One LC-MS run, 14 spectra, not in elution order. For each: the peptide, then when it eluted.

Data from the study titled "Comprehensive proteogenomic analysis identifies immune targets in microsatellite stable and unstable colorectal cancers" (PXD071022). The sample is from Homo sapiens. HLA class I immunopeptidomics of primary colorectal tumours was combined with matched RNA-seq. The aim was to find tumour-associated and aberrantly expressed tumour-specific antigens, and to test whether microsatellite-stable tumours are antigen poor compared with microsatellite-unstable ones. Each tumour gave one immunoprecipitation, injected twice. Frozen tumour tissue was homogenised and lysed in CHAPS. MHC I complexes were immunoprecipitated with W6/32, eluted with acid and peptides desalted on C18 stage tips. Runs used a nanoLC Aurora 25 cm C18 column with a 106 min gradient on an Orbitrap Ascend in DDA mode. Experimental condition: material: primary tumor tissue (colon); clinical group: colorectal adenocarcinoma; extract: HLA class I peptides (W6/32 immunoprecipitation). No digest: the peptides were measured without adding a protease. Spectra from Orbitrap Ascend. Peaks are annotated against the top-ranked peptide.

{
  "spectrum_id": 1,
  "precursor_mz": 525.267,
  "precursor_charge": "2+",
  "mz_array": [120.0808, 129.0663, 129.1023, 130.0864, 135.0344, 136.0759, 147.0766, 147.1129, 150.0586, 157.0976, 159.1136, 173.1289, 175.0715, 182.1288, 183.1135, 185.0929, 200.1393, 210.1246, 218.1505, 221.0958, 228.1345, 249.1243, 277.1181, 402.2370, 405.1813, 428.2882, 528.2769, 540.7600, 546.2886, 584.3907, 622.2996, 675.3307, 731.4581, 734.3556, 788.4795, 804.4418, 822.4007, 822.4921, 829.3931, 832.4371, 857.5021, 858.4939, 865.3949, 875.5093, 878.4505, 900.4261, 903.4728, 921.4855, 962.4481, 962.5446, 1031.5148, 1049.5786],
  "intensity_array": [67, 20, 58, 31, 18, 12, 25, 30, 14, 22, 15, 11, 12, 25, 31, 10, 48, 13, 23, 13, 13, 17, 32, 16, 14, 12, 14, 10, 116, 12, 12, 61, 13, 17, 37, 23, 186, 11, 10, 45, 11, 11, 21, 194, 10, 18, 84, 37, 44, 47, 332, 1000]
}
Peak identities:
120.0808,immonium F
129.1023,y1-H2O+
130.0864,y1-NH3+
147.1129,y1+
200.1393,a2+
210.1246,b2-H2O+
228.1345,b2+
402.2370,y4+
528.2769,y6-H2O+
546.2886,y6+
675.3307,y7+
822.4007,y8+
Potential peptides:
1. QVFEGSGPTK, probability 99%
Elution time: 29.3 minutes

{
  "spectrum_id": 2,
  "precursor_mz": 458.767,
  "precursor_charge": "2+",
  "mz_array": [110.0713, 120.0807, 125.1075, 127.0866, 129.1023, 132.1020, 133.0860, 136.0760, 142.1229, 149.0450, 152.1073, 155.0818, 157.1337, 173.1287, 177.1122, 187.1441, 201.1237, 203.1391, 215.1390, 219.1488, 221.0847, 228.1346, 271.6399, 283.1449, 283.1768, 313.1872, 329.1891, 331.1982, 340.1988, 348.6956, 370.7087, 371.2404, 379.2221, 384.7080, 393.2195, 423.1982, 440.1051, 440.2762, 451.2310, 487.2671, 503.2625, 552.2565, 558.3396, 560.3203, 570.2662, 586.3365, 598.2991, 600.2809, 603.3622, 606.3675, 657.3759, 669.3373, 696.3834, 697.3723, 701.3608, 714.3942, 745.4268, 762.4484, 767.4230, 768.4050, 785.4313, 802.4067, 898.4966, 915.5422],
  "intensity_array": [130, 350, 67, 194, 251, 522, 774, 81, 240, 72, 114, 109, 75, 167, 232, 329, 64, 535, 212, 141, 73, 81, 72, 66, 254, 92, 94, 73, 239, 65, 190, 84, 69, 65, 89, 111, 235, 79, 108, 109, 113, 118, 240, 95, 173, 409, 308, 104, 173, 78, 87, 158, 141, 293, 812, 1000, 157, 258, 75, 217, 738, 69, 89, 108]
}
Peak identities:
120.0807,immonium F
127.0866,a2+
132.1020,y1+
155.0818,b2+
203.1391,y2+
228.1346,internal VQ
283.1768,internal PGK
313.1872,y3-H2O+
331.1982,y3+
340.1988,b4+
348.6956,b7-H2O++
384.7080,b8-NH3++
393.2195,b8++
487.2671,b5+
558.3396,a6+
586.3365,b6+
657.3759,internal PGKFVQ
696.3834,b7-H2O+
697.3723,b7-NH3+
714.3942,b7+
745.4268,y7-NH3+
762.4484,y7+
767.4230,b8-H2O+
768.4050,b8-NH3+
785.4313,b8+
Potential peptides:
1. GPGKFVQAL, probability 99%
Elution time: 65.9 minutes

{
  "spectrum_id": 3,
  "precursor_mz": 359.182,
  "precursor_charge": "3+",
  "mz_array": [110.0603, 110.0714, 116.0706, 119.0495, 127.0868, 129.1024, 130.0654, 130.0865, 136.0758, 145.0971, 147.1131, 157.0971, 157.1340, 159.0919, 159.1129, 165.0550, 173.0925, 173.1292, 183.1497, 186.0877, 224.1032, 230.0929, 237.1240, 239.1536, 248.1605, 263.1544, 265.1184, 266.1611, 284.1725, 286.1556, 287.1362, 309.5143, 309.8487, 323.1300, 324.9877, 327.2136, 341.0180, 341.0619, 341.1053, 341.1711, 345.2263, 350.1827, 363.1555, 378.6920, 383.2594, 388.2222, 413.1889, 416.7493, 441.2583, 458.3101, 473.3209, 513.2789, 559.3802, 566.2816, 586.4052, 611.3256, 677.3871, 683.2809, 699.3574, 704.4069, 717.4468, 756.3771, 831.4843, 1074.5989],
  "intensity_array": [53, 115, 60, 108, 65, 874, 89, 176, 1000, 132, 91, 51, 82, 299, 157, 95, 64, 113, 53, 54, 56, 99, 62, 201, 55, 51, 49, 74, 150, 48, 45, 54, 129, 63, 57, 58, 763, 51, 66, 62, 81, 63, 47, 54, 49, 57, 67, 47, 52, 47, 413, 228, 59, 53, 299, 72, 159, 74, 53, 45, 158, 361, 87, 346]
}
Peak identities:
110.0714,immonium H
129.1024,a2+
130.0865,y1-NH3+
136.0758,immonium Y
147.1131,y1+
157.0971,b2+
159.0919,immonium W
266.1611,y2-H2O+
284.1725,y2+
350.1827,y5++
378.6920,y6++
513.2789,y4+
699.3574,y5+
756.3771,y6+
Potential peptides:
1. GVYGWTQHK, probability 99%
Probable co-eluting peptide: ATANMLGIRK/3 at m/z 358.87, with b2+ 173.0925, y4+ 473.3209, y5+ 586.4052, y6+ 717.4468, y7+ 831.4843
Elution time: 41.2 minutes

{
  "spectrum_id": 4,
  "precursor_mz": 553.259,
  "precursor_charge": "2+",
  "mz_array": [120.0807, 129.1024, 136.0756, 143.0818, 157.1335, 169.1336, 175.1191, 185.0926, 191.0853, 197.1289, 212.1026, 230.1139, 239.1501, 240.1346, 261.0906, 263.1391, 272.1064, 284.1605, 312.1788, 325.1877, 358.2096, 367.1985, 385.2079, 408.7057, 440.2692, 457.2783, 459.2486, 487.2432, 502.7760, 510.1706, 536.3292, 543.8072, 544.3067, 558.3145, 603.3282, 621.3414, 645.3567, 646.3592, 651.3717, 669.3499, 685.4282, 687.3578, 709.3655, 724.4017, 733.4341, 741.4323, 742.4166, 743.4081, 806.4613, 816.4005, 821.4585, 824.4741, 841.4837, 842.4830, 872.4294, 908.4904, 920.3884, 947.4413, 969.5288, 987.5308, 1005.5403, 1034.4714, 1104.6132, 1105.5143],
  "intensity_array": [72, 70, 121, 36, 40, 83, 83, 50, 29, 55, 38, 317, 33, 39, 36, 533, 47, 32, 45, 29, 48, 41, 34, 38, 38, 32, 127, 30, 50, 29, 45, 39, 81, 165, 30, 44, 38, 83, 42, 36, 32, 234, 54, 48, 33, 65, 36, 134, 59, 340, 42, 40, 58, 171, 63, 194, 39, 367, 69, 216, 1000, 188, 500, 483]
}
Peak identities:
120.0807,immonium F
175.1191,y1+
272.1064,b3-H2O+
312.1788,y2+
408.7057,y6++
459.2486,y3+
558.3145,y4+
669.3499,y5-H2O+
687.3578,y5+
816.4005,y6+
947.4413,y7+
1034.4714,y8+
1105.5143,p+
Potential peptides:
1. ASMEEVFHR, probability 99%
Elution time: 52.7 minutes

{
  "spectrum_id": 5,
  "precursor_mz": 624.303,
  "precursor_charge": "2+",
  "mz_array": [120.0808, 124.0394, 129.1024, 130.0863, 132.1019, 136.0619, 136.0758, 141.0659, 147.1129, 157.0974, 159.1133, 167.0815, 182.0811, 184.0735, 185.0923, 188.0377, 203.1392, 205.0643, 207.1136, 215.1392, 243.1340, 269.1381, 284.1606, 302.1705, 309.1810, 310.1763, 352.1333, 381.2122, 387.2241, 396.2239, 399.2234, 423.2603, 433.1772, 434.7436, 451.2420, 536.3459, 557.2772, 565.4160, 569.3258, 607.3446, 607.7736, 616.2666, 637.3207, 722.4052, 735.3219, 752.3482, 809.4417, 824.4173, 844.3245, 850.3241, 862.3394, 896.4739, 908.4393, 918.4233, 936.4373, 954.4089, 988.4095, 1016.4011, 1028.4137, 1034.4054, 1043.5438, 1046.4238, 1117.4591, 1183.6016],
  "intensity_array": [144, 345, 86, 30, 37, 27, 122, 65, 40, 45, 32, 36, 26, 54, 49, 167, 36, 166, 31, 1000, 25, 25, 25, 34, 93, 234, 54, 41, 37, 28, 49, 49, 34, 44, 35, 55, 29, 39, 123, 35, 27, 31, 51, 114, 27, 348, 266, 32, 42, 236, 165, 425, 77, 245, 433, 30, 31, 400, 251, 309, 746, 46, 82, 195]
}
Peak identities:
120.0808,immonium F
129.1024,y1-H2O+
130.0863,y1-NH3+
136.0758,immonium Y
141.0659,b2-CH4SO+
147.1129,y1+
205.0643,b2+
310.1763,y2+
352.1333,b3+
423.2603,y3+
536.3459,y4+
722.4052,y6+
809.4417,y7+
896.4739,y8+
1043.5438,y9+
Potential peptides:
1. GM(+15.99)FSSGELIYK, probability 99%
Elution time: 66.8 minutes

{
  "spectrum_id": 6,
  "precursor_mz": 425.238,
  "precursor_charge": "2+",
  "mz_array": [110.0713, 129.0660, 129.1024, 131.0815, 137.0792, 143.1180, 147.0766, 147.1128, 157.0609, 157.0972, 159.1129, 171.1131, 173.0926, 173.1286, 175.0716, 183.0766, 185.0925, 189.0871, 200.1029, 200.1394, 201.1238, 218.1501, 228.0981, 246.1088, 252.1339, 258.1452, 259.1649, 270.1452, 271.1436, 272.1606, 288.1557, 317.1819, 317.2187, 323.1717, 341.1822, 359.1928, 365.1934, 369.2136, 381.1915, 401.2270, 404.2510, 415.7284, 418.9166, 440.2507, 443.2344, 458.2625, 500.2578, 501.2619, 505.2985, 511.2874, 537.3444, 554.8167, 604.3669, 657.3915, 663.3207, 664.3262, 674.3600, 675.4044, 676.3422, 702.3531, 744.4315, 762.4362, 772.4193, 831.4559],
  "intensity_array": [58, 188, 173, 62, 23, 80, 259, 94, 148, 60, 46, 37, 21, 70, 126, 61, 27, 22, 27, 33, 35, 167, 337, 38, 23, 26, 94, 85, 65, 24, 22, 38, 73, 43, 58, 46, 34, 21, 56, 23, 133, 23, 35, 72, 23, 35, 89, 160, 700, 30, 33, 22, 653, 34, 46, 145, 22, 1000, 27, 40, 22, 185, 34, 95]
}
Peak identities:
129.1024,y1-H2O+
143.1180,internal AV-CO
147.0766,a2+
147.1128,y1+
157.0609,b2-H2O+
171.1131,internal AV
175.0716,b2+
189.0871,internal TS
200.1394,y2-H2O+
201.1238,y2-NH3+
218.1501,y2+
228.0981,b3-H2O+
246.1088,b3+
258.1452,internal SAV
270.1452,internal VTS-H2O
272.1606,internal AVT
288.1557,internal VTS
317.2187,y3+
359.1928,internal SAVT
404.2510,y4+
505.2985,y5+
604.3669,y6+
657.3915,y7-H2O+
675.4044,y7+
744.4315,y8-H2O+
762.4362,y8+
Potential peptides:
1. SSAVTSVAK, probability 99%
Elution time: 18.3 minutes

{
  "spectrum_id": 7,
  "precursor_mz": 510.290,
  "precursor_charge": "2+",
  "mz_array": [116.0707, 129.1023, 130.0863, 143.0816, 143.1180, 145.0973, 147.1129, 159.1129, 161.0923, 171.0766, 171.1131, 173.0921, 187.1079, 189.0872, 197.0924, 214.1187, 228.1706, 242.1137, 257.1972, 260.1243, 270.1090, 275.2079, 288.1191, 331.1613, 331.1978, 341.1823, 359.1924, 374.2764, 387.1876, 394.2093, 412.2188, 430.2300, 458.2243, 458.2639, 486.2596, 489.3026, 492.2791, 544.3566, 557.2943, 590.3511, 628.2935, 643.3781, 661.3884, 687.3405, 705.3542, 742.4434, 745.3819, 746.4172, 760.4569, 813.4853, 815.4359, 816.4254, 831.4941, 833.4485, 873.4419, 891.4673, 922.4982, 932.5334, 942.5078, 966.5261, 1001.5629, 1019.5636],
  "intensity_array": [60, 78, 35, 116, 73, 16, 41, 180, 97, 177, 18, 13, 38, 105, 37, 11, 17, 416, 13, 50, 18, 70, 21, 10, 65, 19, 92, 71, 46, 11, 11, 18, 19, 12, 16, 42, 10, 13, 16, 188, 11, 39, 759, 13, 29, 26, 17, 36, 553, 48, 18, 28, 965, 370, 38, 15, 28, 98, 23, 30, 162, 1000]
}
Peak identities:
129.1023,y1-H2O+
130.0863,y1-NH3+
143.1180,internal AV-CO
145.0973,internal TA-CO
147.1129,y1+
161.0923,a2+
171.0766,b2-H2O+
171.1131,internal AV
173.0921,internal TA
189.0872,b2+
228.1706,internal VK
242.1137,b3-H2O+
257.1972,y2-H2O+
260.1243,b3+
270.1090,internal ATD-H2O
275.2079,y2+
288.1191,internal ATD
331.1978,y6++
341.1823,b4-H2O+
359.1924,b4+
374.2764,y3+
387.1876,internal VATD
412.2188,b5-H2O+
430.2300,b5+
458.2639,y9-NH3++
489.3026,y4+
590.3511,y5+
628.2935,b7-H2O+
643.3781,y6-H2O+
661.3884,y6+
742.4434,y7-H2O+
760.4569,y7+
813.4853,y8-H2O+
831.4941,y8+
932.5334,y9+
Potential peptides:
1. STAVATDVKK, probability 99%
Elution time: 13.8 minutes

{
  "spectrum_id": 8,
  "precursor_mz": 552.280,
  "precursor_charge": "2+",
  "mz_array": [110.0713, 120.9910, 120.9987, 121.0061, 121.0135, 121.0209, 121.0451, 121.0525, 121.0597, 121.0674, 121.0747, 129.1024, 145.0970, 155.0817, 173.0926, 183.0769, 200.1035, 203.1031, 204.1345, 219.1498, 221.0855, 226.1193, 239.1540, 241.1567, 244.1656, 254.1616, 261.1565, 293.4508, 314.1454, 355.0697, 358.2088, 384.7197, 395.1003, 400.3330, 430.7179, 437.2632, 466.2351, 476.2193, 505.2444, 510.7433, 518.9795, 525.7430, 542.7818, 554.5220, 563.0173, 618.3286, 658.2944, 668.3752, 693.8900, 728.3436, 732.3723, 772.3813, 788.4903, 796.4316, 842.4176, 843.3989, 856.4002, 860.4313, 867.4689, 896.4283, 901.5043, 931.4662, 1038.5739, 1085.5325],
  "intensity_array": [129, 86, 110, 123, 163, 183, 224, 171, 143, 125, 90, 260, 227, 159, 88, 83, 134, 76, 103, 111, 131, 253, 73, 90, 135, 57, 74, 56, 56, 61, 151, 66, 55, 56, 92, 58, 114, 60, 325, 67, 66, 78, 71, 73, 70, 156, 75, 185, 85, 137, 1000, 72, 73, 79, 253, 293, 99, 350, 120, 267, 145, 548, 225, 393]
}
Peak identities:
129.1024,y1-H2O+
145.0970,a2+
155.0817,b2-H2O+
173.0926,b2+
200.1035,internal AQ
226.1193,b3-H2O+
244.1656,y2+
314.1454,internal AQN
358.2088,y3+
430.7179,y7++
466.2351,y8++
505.2444,y4+
618.3286,y5+
668.3752,y6-CH4SO+
728.3436,b7-H2O+
732.3723,y6+
796.4316,y7-CH4SO+
843.3989,y7-NH3+
860.4313,y7+
867.4689,y8-CH4SO+
931.4662,y8+
Potential peptides:
1. ATAQNIM(+15.99)NPK, probability 99%
Elution time: 17.6 minutes

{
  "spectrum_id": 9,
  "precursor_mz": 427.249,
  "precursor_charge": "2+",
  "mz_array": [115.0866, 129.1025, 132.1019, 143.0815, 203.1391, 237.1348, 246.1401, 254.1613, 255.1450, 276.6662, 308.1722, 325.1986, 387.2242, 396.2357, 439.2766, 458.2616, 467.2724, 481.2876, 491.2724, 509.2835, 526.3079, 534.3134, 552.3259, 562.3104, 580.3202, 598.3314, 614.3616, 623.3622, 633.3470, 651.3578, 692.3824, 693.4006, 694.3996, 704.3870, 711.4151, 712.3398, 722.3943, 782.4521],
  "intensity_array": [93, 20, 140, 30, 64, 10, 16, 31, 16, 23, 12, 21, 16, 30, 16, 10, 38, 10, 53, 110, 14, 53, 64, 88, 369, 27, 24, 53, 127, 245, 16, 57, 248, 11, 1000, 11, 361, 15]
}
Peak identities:
115.0866,a2+
132.1019,y1+
143.0815,b2+
203.1391,y2+
254.1613,internal PR
325.1986,internal APR
387.2242,y4+
396.2357,b4+
439.2766,a5+
458.2616,y5+
467.2724,b5+
509.2835,internal PRAPS
580.3202,internal PRAPSA
614.3616,y6+
623.3622,a7+
633.3470,b7-H2O+
651.3578,b7+
693.4006,y7-H2O+
694.3996,a8+
704.3870,b8-H2O+
711.4151,y7+
722.3943,b8+
782.4521,y8+
Potential peptides:
1. AAPRAPSAL, probability 99%
Elution time: 38.6 minutes

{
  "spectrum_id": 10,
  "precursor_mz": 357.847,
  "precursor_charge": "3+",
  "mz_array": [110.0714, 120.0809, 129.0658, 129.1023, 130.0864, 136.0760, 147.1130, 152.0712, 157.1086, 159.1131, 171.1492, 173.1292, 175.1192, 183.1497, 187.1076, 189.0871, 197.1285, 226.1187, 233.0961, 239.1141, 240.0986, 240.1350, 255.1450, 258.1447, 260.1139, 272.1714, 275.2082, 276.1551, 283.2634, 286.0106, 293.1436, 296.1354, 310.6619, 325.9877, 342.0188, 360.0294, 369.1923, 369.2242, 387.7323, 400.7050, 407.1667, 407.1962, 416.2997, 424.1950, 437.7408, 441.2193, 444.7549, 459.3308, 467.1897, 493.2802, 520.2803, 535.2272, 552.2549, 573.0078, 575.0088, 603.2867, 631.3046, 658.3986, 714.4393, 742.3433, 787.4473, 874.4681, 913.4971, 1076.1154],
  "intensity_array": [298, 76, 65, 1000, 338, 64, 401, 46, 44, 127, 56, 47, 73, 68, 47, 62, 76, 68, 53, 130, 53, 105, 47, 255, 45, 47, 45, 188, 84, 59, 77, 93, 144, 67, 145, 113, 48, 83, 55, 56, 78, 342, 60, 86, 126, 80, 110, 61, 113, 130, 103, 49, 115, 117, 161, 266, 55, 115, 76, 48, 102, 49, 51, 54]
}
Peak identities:
110.0714,immonium H
129.1023,y1-H2O+
130.0864,y1-NH3+
147.1130,y1+
258.1447,y2-H2O+
276.1551,y2+
296.1354,b3+
407.1667,b4-NH3+
407.1962,y3+
424.1950,b4+
520.2803,y4+
535.2272,b5-NH3+
552.2549,b5+
Potential peptides:
1. GTHQQLMEK, probability 99%
Elution time: 16.8 minutes

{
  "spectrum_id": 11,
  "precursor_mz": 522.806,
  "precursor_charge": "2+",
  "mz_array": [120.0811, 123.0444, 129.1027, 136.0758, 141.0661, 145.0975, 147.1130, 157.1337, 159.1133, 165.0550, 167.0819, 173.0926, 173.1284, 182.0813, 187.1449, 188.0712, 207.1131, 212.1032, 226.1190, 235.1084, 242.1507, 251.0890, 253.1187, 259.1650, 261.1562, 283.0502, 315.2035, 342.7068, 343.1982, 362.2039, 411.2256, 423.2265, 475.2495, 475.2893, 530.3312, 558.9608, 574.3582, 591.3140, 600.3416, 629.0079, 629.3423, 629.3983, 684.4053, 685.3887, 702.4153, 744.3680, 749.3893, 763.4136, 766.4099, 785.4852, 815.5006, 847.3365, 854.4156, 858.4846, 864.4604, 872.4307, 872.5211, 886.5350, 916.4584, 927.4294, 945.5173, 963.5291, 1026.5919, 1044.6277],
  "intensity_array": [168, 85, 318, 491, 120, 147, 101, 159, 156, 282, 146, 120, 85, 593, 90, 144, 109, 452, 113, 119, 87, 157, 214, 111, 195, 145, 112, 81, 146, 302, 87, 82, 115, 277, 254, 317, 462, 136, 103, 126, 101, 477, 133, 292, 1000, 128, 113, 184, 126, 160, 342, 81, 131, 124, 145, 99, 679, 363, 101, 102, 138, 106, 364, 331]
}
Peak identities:
129.1027,y1-H2O+
141.0661,b2-H2O+
147.1130,y1+
212.1032,b3-H2O+
261.1562,y2+
315.2035,a4+
342.7068,y6-H2O++
343.1982,b4+
362.2039,y3+
475.2893,y4+
574.3582,y5+
684.4053,y6-H2O+
685.3887,y6-NH3+
702.4153,y6+
815.5006,y7+
886.5350,y8+
Potential peptides:
1. GTAIQVITNK, probability 99%
Elution time: 48.6 minutes

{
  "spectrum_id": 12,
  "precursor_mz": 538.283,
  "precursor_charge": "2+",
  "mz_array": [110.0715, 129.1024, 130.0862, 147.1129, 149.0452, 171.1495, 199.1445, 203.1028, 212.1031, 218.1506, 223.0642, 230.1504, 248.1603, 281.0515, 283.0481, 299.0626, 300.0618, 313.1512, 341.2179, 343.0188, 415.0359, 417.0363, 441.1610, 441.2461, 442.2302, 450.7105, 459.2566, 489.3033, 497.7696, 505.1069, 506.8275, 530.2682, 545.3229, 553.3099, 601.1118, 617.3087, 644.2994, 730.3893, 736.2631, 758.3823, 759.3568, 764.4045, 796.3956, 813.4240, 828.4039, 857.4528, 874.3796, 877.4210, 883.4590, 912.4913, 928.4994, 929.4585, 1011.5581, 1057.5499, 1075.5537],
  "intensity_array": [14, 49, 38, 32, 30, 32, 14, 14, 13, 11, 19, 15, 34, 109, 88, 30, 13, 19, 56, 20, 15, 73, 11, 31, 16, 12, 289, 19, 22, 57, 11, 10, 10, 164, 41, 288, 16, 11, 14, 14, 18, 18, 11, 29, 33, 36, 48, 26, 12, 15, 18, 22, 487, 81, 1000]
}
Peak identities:
129.1024,y1-H2O+
130.0862,y1-NH3+
147.1129,y1+
171.1495,a2+
199.1445,b2+
230.1504,y2-H2O+
248.1603,y2+
313.1512,internal PNT
441.2461,y4-H2O+
442.2302,y4-NH3+
459.2566,y4+
553.3099,b5-CH4SO+
617.3087,b5+
730.3893,y6+
764.4045,b7-CH4SO+
813.4240,y7-CH4SO+
828.4039,b7+
877.4210,y7+
912.4913,y8-CH4SO+
929.4585,b8+
1075.5537,p+
Potential peptides:
1. VVM(+15.99)RDPNTK, probability 99%
Elution time: 18.2 minutes

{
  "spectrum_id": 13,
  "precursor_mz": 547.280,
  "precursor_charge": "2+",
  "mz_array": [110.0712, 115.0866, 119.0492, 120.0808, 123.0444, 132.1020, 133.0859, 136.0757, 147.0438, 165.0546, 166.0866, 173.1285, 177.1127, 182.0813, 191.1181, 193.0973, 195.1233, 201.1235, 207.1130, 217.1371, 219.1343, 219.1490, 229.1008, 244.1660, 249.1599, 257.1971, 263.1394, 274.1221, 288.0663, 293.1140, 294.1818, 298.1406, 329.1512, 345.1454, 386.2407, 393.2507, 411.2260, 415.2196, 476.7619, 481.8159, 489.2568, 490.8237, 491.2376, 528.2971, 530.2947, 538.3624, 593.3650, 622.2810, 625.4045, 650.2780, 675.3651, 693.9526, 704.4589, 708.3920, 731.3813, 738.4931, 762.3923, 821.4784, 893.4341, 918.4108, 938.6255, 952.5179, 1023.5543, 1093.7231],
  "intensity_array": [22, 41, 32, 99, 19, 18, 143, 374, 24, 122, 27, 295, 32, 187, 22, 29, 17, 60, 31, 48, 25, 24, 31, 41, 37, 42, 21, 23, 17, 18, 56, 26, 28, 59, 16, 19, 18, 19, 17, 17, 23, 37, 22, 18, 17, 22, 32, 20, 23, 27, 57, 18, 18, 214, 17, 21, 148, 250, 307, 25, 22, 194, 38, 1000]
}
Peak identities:
110.0712,immonium H
120.0808,immonium F
173.1285,a2+
201.1235,b2+
244.1660,y2+
528.2971,y4+
675.3651,y5+
762.3923,y6+
893.4341,y7+
Potential peptides:
1. SIMSFFHPK, probability 99%
Probable co-eluting peptide: AAMLDTVVFK/2 at m/z 547.80, with b3+ 274.1221, y2+ 294.1818, y3+ 393.2507, y5+ 593.3650, y6+ 708.3920, y7+ 821.4784, y8+ 952.5179, y9+ 1023.5543
Elution time: 86.9 minutes

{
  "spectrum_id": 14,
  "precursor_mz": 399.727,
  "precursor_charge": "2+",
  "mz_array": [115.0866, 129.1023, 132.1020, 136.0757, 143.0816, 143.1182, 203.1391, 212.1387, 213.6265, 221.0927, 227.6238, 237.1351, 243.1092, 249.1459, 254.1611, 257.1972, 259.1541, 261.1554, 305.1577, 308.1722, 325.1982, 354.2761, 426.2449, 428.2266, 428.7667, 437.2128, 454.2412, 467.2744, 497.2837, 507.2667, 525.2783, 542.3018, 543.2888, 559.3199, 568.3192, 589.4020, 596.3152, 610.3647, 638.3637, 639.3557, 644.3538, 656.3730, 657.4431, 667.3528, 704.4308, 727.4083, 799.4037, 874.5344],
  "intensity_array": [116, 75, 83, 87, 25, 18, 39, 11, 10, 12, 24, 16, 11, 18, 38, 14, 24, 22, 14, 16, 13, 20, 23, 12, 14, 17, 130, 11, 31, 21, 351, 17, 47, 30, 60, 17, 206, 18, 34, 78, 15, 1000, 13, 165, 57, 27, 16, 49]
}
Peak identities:
115.0866,a2+
132.1020,y1+
143.0816,b2+
203.1391,y2+
212.1387,a3+
254.1611,internal PR
325.1982,internal APR
428.2266,internal RAEA
454.2412,internal PRAE
467.2744,b5+
525.2783,internal PRAEA
559.3199,y5+
568.3192,a6+
596.3152,b6+
638.3637,y6-H2O+
639.3557,a7+
656.3730,y6+
667.3528,b7+
727.4083,y7+
Potential peptides:
1. AAPRAEAL, probability 99%
Elution time: 29.6 minutes